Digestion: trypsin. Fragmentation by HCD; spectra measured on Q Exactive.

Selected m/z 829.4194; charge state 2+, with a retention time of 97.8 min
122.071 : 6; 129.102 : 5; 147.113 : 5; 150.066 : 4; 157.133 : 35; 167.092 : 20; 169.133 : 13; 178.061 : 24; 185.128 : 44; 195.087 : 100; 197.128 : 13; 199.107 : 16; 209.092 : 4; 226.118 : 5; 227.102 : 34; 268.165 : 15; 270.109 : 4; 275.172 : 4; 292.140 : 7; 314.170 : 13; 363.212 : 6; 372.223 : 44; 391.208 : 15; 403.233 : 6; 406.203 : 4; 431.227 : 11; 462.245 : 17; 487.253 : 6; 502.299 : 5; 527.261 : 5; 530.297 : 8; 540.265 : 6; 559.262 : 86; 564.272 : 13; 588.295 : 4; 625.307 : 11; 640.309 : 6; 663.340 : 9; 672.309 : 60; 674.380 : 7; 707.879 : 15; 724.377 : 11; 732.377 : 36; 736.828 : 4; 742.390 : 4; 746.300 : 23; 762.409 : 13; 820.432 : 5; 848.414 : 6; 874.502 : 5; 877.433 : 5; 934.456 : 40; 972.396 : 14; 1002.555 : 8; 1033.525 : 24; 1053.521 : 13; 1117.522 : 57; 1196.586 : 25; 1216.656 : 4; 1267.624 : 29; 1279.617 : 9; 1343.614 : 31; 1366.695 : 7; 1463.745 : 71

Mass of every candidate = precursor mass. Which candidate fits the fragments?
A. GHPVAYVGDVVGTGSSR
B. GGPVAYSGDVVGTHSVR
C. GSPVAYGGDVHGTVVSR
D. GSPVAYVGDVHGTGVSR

A, i.e. GHPVAYVGDVVGTGSSR.

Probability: 99%
Matched peaks: y4 (406.203) | y6 (564.272) | y7 (663.340) | y8 (762.409) | y9 (877.433) | y10 (934.456) | y11 (1033.525) | y12 (1196.586) | y13 (1267.624) | y14 (1366.695) | y15 (1463.745) | y15(2+) (732.377) | b2 (195.087) | b3 (292.140) | b4 (391.208) | b5 (462.245) | b6 (625.307) | b7 (724.377) | a2 (167.092) | a4 (363.212) | int(PVA) (268.165) | int(PVAY) (431.227) | int(PVAYV) (530.297)
Likely interfering peptide: ALEPEPGDM[Oxidation]LTDPQK, charge 2, m/z 828.89; its peaks: y1 (147.113) | b2 (185.128) | y2 (275.172) | b3 (314.170) | y3 (372.223) | y4 (487.253) | b5 (540.265) | y5 (588.295) | y7 (848.414) | y10 (1117.522) | y12 (1343.614)